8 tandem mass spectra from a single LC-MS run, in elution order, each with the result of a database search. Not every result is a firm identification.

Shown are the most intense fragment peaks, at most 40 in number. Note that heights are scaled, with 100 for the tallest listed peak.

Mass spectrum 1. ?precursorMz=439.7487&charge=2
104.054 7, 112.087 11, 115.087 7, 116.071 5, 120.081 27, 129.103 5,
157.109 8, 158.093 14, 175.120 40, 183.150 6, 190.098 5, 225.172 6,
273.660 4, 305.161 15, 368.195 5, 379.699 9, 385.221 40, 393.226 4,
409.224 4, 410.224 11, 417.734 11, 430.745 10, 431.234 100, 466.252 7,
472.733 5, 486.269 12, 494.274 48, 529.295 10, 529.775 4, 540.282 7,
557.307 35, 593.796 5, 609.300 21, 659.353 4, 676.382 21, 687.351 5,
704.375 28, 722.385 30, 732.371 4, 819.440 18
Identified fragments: y1 +R at 175.120; y3 +AF at 393.226; y4 +T at 494.274; y5 +D at 609.300; y6 +L at 722.385; b3 +RLD at 385.221; b4 +T at 486.269; b5 +A at 557.307; b6 +F at 704.375; y1-H2O at 157.109; y1-NH3 at 158.093; y2-NH3 at 305.161; b3-NH3 at 368.195; b5-NH3 at 540.282; b6-NH3 at 687.351; a6 at 676.382; precursor-H2O^2 at 430.745; precursor-NH3^2 at 431.234; imm R-NH3 at 112.087; imm F at 120.081
Sequence: RLDTAFR
Chance of being right: 99%
Modified residues: none
Monoisotopic mass: 877.4770 Da
Bonds covered: 6 of 6

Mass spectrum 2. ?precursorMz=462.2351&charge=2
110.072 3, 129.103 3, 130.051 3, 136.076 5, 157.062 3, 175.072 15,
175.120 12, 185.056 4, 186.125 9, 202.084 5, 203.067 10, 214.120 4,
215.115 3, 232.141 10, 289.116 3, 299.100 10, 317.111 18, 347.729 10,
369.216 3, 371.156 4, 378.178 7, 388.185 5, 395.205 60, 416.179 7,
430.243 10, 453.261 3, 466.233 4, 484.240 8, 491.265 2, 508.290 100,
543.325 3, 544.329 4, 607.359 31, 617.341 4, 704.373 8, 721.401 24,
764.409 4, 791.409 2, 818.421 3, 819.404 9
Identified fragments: y1 +R at 175.120; y2 +G at 232.141; y3 +Y at 395.205; y4 +I at 508.290; y5 +V at 607.359; y6 +N at 721.401; b2 +DS at 203.067; b3 +N at 317.111; b4 +V at 416.179; y2-NH3 at 215.115; y3-NH3 at 378.178; y4-NH3 at 491.265; y6-NH3 at 704.373; y7-NH3 at 791.409; b2-H2O at 185.056; b3-H2O at 299.100; a2 at 175.072; a3 at 289.116; a4 at 388.185; int NV-CO at 186.125; int SN at 202.084; int NV at 214.120; imm Y at 136.076
Sequence: DSNVIYGR
Chance of being right: 99%
Modified residues: none
Monoisotopic mass: 922.4508 Da
Bonds covered: 6 of 7

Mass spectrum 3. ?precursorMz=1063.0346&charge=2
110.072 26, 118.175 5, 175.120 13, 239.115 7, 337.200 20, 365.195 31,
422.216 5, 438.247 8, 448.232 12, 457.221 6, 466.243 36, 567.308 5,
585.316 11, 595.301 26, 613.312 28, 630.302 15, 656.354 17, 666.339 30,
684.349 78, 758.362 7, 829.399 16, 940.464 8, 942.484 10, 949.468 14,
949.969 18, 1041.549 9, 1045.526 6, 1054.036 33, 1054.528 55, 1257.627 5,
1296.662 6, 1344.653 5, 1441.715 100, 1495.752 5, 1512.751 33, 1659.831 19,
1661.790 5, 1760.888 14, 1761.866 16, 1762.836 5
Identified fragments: y1 +R at 175.120; y5 at 630.302; y6 +Q at 758.362; y7 +A at 829.399; y8 +I at 942.484; y9 +V at 1041.549; y11 +SE at 1257.627; y12 +S at 1344.653; y13 +P at 1441.715; y14 +A at 1512.751; y15 +F at 1659.831; y17^2 +HT at 949.468; b4 at 365.195; b5 +T at 466.243; b6 +F at 613.312; b7 +A at 684.349; b13 at 1296.662; b15 +AQ at 1495.752; y17-H2O^2 at 940.464; b5-H2O at 448.232; b6-H2O at 595.301; b7-H2O at 666.339; a4 at 337.200; a5 at 438.247; a6 at 585.316; a7 at 656.354; precursor-NH3^2 at 1054.528; int HT at 239.115; int HTFA at 457.221; imm H at 110.072; y17^2 13C at 949.969
Sequence: GGLHTFAPSSEVIAQGPWDR
Chance of being right: 99%
Modified residues: none
Monoisotopic mass: 2124.0389 Da
Bonds covered: 13 of 19

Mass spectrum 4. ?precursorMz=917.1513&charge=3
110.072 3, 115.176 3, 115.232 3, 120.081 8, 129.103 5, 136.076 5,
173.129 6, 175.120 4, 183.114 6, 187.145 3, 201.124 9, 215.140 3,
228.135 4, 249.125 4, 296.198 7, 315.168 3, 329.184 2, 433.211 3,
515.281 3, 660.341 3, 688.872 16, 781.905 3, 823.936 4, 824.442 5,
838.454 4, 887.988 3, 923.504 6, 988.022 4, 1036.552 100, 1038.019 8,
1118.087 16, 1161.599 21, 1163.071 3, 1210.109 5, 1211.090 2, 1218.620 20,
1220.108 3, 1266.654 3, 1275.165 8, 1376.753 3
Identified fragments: y1 +R at 175.120; y11 at 1376.753; y11^2 at 688.872; y13^2 +AD at 781.905; y14^2 +I at 838.454; y15^2 +V at 887.988; y16^2 +A at 923.504; y17^2 +E at 988.022; y18^2 +P at 1036.552; y19^2 +Y at 1118.087; y20^2 +S at 1161.599; y21^2 +N at 1218.620; y22^2 +L at 1275.165; b2 +VT at 201.124; b5 +LNS at 515.281; y21-NH3^2 at 1210.109; y22-NH3^2 at 1266.654; b2-H2O at 183.114; b3-H2O at 296.198; b6-H2O at 660.341; a2 at 173.129; int TL-CO at 187.145; int TL at 215.140; int LN at 228.135; int LNS at 315.168; int TLN at 329.184; imm Y at 136.076
Sequence: VTLNSYPEAVIADYRYGYISSVLR
Chance of being right: 99%
Modified residues: none
Monoisotopic mass: 2748.4123 Da
Bonds covered: 12 of 23

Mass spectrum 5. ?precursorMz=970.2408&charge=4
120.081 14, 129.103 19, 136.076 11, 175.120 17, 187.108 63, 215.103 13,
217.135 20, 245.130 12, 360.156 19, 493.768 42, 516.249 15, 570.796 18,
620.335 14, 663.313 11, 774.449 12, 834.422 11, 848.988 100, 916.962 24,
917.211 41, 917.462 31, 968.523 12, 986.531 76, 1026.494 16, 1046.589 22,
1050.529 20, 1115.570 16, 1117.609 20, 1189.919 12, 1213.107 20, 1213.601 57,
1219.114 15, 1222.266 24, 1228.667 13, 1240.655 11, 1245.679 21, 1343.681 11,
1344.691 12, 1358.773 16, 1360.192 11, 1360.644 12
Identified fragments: y1 +R at 175.120; y7 at 774.449; y9 +PD at 986.531; y9^2 at 493.768; y10 +E at 1115.570; y11 +L at 1228.667; y12 +D at 1343.681; y23^2 at 1213.107; b2 +DV at 215.103; y9-H2O at 968.523; a2 at 187.108; int PFD at 360.156; int PFDGV at 516.249; int PFDGVF at 663.313; imm F at 120.081; y23^2 13C at 1213.601; y12 13C at 1344.691
Sequence: DVPFDGVFVAIGHVPNSEQAADLGVDLEPDGSIKVDR
Chance of being right: 60%
Other contenders: something unlisted, probability 40%

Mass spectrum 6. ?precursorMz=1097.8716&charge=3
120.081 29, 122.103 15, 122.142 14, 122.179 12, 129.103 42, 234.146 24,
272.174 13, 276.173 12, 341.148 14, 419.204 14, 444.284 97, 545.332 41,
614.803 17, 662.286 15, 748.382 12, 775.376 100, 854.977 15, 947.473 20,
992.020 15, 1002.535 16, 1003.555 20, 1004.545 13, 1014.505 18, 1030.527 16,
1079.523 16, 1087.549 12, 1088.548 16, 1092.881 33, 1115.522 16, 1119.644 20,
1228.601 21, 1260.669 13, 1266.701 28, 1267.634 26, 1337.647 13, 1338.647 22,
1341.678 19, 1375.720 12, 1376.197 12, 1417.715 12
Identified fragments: y2 +PR at 272.174; y7 at 748.382; y9 +AQ at 947.473; y13 at 1337.647; imm F at 120.081
Sequence: GIFAIRDESELDDAFFKASTMAQASFGNPR
Chance of being right: 60%
Other contenders: something unlisted, probability 40%

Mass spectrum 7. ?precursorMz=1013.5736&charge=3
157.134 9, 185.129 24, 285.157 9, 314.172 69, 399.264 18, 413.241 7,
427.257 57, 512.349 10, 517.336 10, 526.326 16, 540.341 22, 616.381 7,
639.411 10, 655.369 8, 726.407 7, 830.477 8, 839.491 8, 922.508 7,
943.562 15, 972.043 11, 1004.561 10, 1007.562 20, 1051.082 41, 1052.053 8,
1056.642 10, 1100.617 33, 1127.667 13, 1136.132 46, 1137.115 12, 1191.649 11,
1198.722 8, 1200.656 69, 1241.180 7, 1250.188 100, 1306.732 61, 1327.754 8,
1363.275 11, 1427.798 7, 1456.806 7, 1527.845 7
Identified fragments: y4 at 517.336; y16^2 at 922.508; y17^2 +V at 972.043; y18^2 +A at 1007.562; y19^2 +S at 1051.082; y20^2 +V at 1100.617; y21^2 +A at 1136.132; y22^2 +E at 1200.656; y23^2 +V at 1250.188; y24^2 +I at 1306.732; y25^2 +I at 1363.275; y26^2 +E at 1427.798; b2 +LA at 185.129; b3 +E at 314.172; b4 +I at 427.257; b5 +I at 540.341; b6 +V at 639.411; b8 +EA at 839.491; y22-H2O^2 at 1191.649; y23-H2O^2 at 1241.180; a2 at 157.134; a4 at 399.264; a5 at 512.349; int IVEA at 413.241
Sequence: LAEIIVEAVSAVVDDEGKVDKDLIKIEK
Chance of being right: 90%
Modified residues: none
Monoisotopic mass: 3037.6798 Da
Bonds covered: 12 of 27
Apparently also in the isolation window: QGVLTAEEAAIIVDGLATVR, 2+, precursor 1013.57. Ions: b3 at 285.157; y6 at 616.381; y8 at 830.477; y9 at 943.562; y10 at 1056.642; y12 at 1198.722; y14 at 1456.806; y15 at 1527.845

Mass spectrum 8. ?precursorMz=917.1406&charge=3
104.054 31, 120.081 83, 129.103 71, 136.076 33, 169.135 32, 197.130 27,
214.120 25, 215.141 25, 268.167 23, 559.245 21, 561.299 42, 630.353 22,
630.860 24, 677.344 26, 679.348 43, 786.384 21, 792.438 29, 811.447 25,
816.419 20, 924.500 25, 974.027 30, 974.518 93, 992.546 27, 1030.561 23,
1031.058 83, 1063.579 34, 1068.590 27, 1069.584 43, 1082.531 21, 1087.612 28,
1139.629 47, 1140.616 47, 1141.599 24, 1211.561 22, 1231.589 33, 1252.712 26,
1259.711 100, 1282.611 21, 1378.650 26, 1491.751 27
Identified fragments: y5 at 561.299; y7 +HI at 811.447; y10 +SGI at 1068.590; y11 +A at 1139.629; y12 +L at 1252.712; y15^2 +DTY at 816.419; y18^2 +TTL at 974.027; y19^2 +L at 1030.561; y1-H2O at 129.103; imm M at 104.054; imm Y at 136.076
Sequence: MSDENLLTTLDTYLASGIHIGTQQK
Chance of being right: 90%
Modified residues: none
Monoisotopic mass: 2748.3640 Da
Bonds covered: 8 of 24

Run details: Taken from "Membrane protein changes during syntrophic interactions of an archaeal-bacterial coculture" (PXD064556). The study's record names Nitratidesulfovibrio vulgaris str. Hildenborough and Methanococcus maripaludis S2. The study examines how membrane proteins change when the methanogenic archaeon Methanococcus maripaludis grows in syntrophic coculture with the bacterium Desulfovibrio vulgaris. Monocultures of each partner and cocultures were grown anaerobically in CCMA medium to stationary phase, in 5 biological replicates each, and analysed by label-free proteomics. Sample details: material: whole cells; medium: CCMA medium, anaerobic, 37 °C; time: stationary phase. The proteins had been digested by trypsin. Acquired on Orbitrap Exploris 480 with HCD.